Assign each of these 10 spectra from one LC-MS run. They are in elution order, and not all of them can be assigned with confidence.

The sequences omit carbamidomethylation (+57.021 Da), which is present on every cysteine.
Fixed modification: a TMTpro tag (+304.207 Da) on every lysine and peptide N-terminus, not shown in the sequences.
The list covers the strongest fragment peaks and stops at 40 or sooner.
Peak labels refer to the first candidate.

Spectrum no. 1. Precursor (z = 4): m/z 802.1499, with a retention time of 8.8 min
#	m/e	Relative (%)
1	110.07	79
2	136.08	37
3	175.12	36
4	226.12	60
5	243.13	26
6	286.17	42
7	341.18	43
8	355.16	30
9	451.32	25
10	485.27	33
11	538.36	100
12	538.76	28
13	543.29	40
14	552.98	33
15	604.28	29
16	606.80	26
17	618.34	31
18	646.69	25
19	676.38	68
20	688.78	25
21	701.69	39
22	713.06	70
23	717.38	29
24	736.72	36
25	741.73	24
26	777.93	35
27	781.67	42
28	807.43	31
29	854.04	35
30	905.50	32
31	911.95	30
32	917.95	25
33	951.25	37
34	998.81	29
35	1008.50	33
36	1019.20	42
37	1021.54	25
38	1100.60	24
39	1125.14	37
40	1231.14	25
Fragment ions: {"y(1) +K": 451.32, "y(2) +S": 538.36, "b(3) +EEI": 676.38, "b(4) +M": 807.43, "immonium Y": 136.08}
Peptide matches:
1. EEIMVQGM(ox)PQEPVNIEEGDGYSK as its M+2 isotope | speculative
2. EEIMVQGMPQEP(ox)VNIEEGDGYSK as its M+2 isotope | speculative
3. EEIMVQGMP(ox)QEPVNIEEGDGYSK as its M+2 isotope | speculative
4. EEIM(ox)VQGMPQEPVNIEEGDGYSK as its M+2 isotope | speculative
Too few site-determining ions to place the modification firmly.

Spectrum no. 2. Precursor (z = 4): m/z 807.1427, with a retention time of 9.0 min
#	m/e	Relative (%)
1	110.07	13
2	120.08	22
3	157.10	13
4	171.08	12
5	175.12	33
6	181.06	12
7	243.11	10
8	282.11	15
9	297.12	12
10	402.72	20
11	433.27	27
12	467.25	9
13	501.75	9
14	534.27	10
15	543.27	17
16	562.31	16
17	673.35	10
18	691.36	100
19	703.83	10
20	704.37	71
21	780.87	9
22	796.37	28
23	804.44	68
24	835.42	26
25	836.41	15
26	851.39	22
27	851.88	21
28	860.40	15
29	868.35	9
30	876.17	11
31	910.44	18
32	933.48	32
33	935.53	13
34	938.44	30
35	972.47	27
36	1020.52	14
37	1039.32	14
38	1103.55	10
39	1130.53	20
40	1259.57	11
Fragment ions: {"y(1) +R": 175.12, "y(6)": 704.37, "y(7) +M": 835.42, "y(8) +H": 972.47, "y(10) +GT": 1130.53, "y(11) +E": 1259.57, "y(12)^2 +F": 703.83, "y(15)^2 +GGA": 796.37, "y(16)^2 +Q": 860.40, "y(18)^2 +GV": 938.44, "b(1) +Q": 433.27, "b(2) +E": 562.31, "b(3) +E": 691.36, "b(4) +L": 804.44, "b(5) +E": 933.48, "b(6) +S": 1020.52, "y(16)-H2O^2": 851.39, "y(16)-NH3^2": 851.88, "b(3)-H2O": 673.35, "b(7)-H2O": 1103.55, "VG internal": 157.10, "QGG internal": 243.11, "immonium H": 110.07, "immonium F": 120.08}
Peptide matches:
1. QEELESTEVGVQGGAFEGTHMGPFVER as its M+1 isotope | firm
Molecular formula: C133[13C]7H215N35[15N]2O48S; Species: Homo sapiens

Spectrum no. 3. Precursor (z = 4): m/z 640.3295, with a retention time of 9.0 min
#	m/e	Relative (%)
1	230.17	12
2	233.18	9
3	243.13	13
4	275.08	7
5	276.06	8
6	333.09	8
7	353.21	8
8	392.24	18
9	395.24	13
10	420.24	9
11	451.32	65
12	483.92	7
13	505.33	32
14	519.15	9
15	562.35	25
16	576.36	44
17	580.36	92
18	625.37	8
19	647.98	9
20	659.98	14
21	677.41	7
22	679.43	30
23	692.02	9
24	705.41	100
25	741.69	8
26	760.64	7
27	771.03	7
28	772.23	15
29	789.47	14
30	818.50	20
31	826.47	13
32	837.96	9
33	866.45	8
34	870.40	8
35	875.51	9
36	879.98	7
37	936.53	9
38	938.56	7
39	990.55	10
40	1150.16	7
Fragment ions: {"y(1) +K": 451.32, "y(2) +E": 580.36, "y(3) +V": 679.43, "y(5) +EQ": 936.53, "y(12)^2": 870.40, "b(1) +S": 392.24, "b(2) +L": 505.33, "b(3) +A": 576.36, "b(4) +E": 705.41, "b(5) +L": 818.50, "b(6) +G": 875.51, "b(7) +D": 990.55, "y(2)-H2O": 562.35, "y(4)-H2O": 789.47, "y(4)-H2O^2": 395.24, "a(4)": 677.41, "EL internal": 243.13, "CN internal": 275.08, "DC internal": 276.06, "GDC internal": 333.09, "DCNE internal": 519.15}
Peptide matches:
1. SLAELGDCNEDLEQVEK as its M+1 isotope | firm
Molecular formula: C95[13C]14H179N23[15N]4O40S; Species: Homo sapiens

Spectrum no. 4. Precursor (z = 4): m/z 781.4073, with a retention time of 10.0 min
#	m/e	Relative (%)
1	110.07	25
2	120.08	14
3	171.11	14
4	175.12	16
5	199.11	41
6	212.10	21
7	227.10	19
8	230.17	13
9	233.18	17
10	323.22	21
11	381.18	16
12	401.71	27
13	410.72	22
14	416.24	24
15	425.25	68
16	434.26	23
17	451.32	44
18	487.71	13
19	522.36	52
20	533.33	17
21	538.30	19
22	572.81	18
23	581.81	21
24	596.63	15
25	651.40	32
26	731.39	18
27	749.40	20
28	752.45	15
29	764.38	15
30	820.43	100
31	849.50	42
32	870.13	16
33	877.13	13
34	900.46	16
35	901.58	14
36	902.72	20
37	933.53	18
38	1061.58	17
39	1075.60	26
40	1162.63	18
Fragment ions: {"y(1) +K": 451.32, "y(2) +A": 522.36, "y(3) +E": 651.40, "y(4) +T": 752.45, "y(5) +P": 849.50, "y(5)^2": 425.25, "y(7) +PE": 1075.60, "y(7)^2": 538.30, "b(1) +E": 434.26, "b(2) +V": 533.33, "b(4) +ES": 749.40, "b(5) +A": 820.43, "b(6) +L": 933.53, "b(7) +Q": 1061.58, "b(8) +T": 1162.63, "y(5)-H2O^2": 416.24, "b(4)-H2O": 731.39, "PT-CO internal": 171.11, "PT internal": 199.11, "PE internal": 227.10}
Peptide matches:
1. EVESALQTVDLNEGDAAPEPTEAK as its M+1 isotope | firm
Molecular formula: C121[13C]14H219N29[15N]4O50; Species: Homo sapiens

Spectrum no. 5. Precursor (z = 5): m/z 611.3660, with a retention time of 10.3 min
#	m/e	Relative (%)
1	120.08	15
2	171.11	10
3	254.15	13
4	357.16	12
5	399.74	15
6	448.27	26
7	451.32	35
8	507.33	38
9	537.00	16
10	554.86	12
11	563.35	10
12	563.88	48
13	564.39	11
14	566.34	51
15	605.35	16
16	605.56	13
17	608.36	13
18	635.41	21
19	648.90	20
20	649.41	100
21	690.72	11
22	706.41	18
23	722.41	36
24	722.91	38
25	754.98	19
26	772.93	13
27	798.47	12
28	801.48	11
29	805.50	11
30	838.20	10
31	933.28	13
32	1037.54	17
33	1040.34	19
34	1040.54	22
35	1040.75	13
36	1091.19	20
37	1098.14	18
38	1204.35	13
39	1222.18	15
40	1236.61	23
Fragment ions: {"y(1) +K": 451.32, "y(2) +D": 566.34, "y(11)^2": 722.41, "y(12)^2 +T": 772.93, "b(3)^2 +KYI": 507.33, "b(4)^2 +L": 563.88, "b(6)^2 +GN": 649.41, "PGV internal": 254.15, "y(11)^2 M+1": 722.91}
Peptide matches:
1. KYILGNPLTPGVTQGPQIDK as its M+1 isotope | good
Molecular formula: C121[13C]21H234N28[15N]6O38; Species: Homo sapiens

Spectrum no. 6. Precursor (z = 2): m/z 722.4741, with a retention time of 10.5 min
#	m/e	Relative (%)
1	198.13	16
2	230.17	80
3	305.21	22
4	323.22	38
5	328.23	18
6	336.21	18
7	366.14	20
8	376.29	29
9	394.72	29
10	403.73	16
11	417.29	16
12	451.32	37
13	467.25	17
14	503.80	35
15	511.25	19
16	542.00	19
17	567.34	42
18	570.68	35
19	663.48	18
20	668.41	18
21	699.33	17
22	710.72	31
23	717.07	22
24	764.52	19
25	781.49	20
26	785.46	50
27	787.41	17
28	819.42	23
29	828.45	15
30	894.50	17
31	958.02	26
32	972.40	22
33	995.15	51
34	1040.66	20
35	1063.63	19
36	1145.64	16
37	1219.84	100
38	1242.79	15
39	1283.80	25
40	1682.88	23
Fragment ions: {"y(1) +K": 451.32, "y(3) +VL": 663.48, "y(4) +T": 764.52, "y(6) +YL": 1040.66, "b(2) +VY": 567.34, "b(4) +LT": 781.49, "a(1)": 376.29, "whole tag": 305.21}
Peptide matches:
1. VYLTVLK | firm
Molecular formula: C57[13C]14H120N10[15N]4O16; Species: Homo sapiens

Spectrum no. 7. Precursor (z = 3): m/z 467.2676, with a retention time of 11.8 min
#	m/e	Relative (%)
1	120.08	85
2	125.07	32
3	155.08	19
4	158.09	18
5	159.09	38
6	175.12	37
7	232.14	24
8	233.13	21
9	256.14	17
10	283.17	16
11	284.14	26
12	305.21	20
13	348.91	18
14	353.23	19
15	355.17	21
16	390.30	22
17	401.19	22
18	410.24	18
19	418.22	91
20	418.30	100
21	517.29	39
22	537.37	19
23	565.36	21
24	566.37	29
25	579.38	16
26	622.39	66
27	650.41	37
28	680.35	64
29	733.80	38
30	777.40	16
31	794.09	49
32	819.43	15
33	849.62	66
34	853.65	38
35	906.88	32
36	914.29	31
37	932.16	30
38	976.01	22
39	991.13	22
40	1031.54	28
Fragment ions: {"y(1) +R": 175.12, "y(2) +G": 232.14, "y(3) +W": 418.22, "y(4) +V": 517.29, "y(5) +Y": 680.35, "y(6) +P": 777.40, "b(1) +L": 418.30, "b(2) +F": 565.36, "b(3) +G": 622.39, "y(1)-NH3": 158.09, "y(3)-NH3": 401.19, "a(1)": 390.30, "a(2)": 537.37, "GP internal": 155.08, "immonium F": 120.08, "immonium W": 159.09, "whole tag": 305.21, "b(2) M+1": 566.37}
Peptide matches:
1. LFGPYVWGR as its M+1 isotope | firm
Molecular formula: C63[13C]7H100N14[15N]2O14; Species: Homo sapiens

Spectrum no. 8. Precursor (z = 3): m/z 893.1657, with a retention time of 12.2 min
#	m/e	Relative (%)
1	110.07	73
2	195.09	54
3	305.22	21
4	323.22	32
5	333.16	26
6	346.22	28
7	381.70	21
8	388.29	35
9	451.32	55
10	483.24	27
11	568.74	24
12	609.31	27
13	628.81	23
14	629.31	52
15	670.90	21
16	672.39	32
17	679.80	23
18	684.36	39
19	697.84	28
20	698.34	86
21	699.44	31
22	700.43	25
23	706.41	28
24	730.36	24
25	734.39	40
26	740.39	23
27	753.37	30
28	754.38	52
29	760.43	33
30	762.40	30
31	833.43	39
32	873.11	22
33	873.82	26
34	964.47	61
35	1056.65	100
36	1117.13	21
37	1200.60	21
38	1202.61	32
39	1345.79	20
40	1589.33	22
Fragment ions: {"y(1) +K": 451.32, "y(3) +FT": 699.44, "y(6) +PFI": 1056.65, "b(5)": 762.40, "b(6) +A": 833.43, "b(7) +M": 964.47, "b(9) +HV": 1200.60, "b(10)^2 +G": 629.31, "b(11)^2 +H": 697.84, "b(12)^2 +L": 754.38, "immonium H": 110.07, "whole tag": 305.22, "b(11)^2 M+1": 698.34}
Peptide matches:
1. GPSSEAMHVGHLIPFIFTK as its M+1 isotope | firm
Molecular formula: C112[13C]14H196N26[15N]4O31S; Species: Homo sapiens

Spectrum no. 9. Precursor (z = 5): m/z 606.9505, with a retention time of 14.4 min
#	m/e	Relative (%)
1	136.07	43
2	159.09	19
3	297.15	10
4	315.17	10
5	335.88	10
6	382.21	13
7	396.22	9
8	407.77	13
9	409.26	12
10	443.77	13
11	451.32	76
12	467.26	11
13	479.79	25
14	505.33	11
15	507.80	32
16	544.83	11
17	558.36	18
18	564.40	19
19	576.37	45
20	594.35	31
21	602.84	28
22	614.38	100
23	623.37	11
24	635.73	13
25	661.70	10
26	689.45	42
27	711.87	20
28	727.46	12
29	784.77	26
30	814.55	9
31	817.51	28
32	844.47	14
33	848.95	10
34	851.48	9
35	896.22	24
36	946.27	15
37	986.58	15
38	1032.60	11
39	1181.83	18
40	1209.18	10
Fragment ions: {"y(1) +K": 451.32, "y(2) +Y": 614.38, "y(3) +I": 727.46, "y(6) +GTT": 986.58, "b(2) +IS": 505.33, "b(3) +A": 576.37, "b(4) +L": 689.45, "b(5) +Q": 817.51, "b(8) +SAG": 1032.60, "PAQ internal": 297.15, "SAGV internal": 315.17, "PAQLG internal": 467.26, "immonium Y": 136.07}
Peptide matches:
1. ISALQSAGVVVSMSPAQLGTTIYK as its M+1 isotope | good
Molecular formula: C123[13C]14H231N29[15N]4O40S; Species: Homo sapiens

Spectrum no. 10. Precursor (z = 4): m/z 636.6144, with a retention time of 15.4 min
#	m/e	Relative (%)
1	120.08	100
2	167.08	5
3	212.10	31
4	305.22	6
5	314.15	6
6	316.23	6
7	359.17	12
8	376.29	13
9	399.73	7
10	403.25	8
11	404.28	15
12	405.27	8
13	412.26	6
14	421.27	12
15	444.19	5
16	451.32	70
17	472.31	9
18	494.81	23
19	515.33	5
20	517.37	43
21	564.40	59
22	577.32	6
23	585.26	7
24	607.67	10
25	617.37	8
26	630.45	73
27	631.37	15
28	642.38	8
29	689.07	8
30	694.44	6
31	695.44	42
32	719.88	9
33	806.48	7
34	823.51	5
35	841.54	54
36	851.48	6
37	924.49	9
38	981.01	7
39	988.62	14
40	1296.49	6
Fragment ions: {"y(1) +K": 451.32, "y(2) +I": 564.40, "y(3) +M": 695.44, "y(4) +Q": 823.51, "y(4)^2": 412.26, "b(1) +V": 404.28, "b(2) +I": 517.37, "b(3) +L": 630.45, "b(5) +PN": 841.54, "b(6) +F": 988.62, "y(4)-NH3": 806.48, "a(1)": 376.29, "PN internal": 212.10, "PNF internal": 359.17, "immonium F": 120.08, "whole tag": 305.22}
Peptide matches:
1. VILPNFLANGGDGFQMIK as its M+1 isotope | firm
Molecular formula: C105[13C]14H190N24[15N]4O30S; Species: Homo sapiens

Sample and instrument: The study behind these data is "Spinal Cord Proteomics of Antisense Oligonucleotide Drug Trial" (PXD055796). This sample is of Homo sapiens origin. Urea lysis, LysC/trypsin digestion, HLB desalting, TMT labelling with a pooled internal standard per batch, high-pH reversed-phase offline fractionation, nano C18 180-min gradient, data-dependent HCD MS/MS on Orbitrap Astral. Digestion of the proteins employed trypsin. The peptide ions were fragmented by HCD; the mass spectrometer was Orbitrap Astral.